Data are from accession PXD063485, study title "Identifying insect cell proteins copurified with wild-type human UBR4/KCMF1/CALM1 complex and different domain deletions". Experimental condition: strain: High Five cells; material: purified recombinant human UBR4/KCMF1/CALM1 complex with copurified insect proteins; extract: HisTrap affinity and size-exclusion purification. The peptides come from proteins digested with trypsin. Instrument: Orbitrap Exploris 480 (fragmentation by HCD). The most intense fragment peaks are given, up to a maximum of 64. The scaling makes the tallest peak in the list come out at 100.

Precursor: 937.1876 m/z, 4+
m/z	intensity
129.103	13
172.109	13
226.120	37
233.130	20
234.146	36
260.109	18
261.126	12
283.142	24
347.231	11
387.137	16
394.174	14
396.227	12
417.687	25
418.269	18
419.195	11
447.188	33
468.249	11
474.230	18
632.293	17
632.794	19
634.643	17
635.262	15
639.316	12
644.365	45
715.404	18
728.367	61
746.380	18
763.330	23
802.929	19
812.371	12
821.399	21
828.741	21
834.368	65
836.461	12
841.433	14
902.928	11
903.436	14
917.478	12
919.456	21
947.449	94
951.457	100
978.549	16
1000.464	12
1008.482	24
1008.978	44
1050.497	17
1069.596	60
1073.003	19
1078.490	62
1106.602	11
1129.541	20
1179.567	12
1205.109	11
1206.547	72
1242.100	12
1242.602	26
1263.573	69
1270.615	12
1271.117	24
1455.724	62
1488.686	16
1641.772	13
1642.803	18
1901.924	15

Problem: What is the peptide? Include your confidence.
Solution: SRMEMQALMQGPQIENPYGEPC[Carbamidomethyl]EPEKAPEAISK (confident)

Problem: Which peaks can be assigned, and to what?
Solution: 234.146 y2+, 347.231 y3+, 418.269 y4+, 644.365 y6+, 715.404 y7+, 1069.596 y10+, 1455.724 y13+, 728.367 y13++, 821.399 y15++, 902.928 y16++, 1901.924 y17+, 951.457 y17++, 634.643 y17+++, 1008.482 y18++, 1073.003 y19++, 1129.541 y20++, 1242.100 y22++, 1270.615 y23++, 635.262 b5+, 763.330 b6+, 834.368 b7+, 417.687 b7++, 947.449 b8+, 474.230 b8++, 1078.490 b9+, 1206.547 b10+, 1263.573 b11+, 632.293 b11++, 1488.686 b13+, 129.103 y1-H2O+, 919.456 a8+, 1050.497 a9+, 226.120 PQ internal, 233.130 PY-CO internal, 260.109 MQ internal, 261.126 PY internal, 283.142 QGP internal, 387.137 EPC[Carbamidomethyl] internal, 396.227 GPQI internal, 447.188 PYGE internal, 468.249 PQIE internal, 632.794 b11++ iso1, 903.436 y16++ iso1, 1008.978 y18++ iso1, 1242.602 y22++ iso1, 1271.117 y23++ iso1

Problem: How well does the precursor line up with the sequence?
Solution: Since the calculated m/z is 937.1887, the error works out to -1.1 ppm.

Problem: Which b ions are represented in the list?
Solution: b5, b6, b7, b8, b9, b10, b11 and b13.

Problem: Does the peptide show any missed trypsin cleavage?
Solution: 2 altogether: after R2 and K26.